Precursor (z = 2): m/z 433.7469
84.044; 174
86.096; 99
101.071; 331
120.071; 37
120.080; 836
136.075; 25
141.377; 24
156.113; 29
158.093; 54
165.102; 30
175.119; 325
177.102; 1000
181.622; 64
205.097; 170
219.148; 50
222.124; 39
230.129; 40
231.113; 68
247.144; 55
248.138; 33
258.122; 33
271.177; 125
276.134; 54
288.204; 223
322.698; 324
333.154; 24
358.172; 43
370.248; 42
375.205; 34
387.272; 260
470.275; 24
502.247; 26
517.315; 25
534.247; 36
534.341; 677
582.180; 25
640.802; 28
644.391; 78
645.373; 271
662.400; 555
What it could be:
1. GFQFVLR - secure, 99%
Formula: C42H63N11O9
Error: -2.0 ppm
Backbone bonds with an ion: 5 of 6
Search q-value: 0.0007
Precursor neutral mass: 865.479 Da
Order not fixed by the main ion series: G1-F2
Annotation: {"84.04": "imm Q-NH3", "86.10": "imm L/I", "101.07": "imm Q", "120.08": "imm F", "158.09": "y1-NH3", "175.12": "y1", "177.10": "a2", "205.10": "b2", "219.15": "internal FV-CO", "247.14": "internal FV", "248.14": "internal FQ-CO", "271.18": "y2-NH3", "276.13": "internal FQ", "288.20": "y2", "333.15": "b3", "370.25": "y3-NH3", "375.21": "internal QFV", "387.27": "y3", "517.32": "y4-NH3", "534.34": "y4", "645.37": "y5-NH3", "662.40": "y5"}

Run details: The sample originates from Arabidopsis thaliana. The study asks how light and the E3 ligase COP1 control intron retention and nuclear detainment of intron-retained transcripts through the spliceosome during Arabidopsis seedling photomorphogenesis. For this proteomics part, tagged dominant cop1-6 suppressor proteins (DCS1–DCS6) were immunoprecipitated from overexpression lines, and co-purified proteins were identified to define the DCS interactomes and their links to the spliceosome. Conditions of this sample: genotype: DCS2 overexpression (YFP tag); treatment: immunoprecipitation bait DCS2 (YFP tag). For digestion, trypsin was used. MS instrument: Orbitrap Fusion | fragmentation: HCD.